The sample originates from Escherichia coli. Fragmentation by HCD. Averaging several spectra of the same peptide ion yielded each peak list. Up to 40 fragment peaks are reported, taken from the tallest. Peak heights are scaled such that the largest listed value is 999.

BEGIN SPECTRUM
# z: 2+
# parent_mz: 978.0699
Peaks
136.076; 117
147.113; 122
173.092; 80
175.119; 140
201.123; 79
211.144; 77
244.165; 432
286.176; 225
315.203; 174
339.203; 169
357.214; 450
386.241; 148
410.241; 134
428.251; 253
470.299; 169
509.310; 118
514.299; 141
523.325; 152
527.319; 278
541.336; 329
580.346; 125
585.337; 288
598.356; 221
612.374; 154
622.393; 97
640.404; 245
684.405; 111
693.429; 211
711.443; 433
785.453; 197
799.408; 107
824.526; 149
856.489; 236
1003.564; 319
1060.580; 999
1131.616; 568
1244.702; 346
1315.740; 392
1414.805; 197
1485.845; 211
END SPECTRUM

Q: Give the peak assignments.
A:
147.113  y1
244.165  y2
315.203  y3
386.241  y4
514.299  y5
585.337  y6
684.405  y7
785.453  y8
856.489  y9
1003.564  y10
1060.580  y11
1131.616  y12
1244.702  y13
1315.740  y14
1414.805  y15
1485.845  y16
173.092  b2
286.176  b3
357.214  b4
470.299  b5
541.336  b6
640.404  b7
711.443  b8
824.526  b9
339.203  b4-18
523.325  b6-18
622.393  b7-18
693.429  b8-18
201.123  internal TV

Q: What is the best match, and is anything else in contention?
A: TAIAIAVALAGFATVAQAAPK - confident

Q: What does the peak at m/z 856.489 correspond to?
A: m/z 856.489 is due to y9, that is, the last 9 residues (ATVAQAAPK), charge 1+.

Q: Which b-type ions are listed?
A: b2, b3, b4, b5, b6, b7, b8 and b9.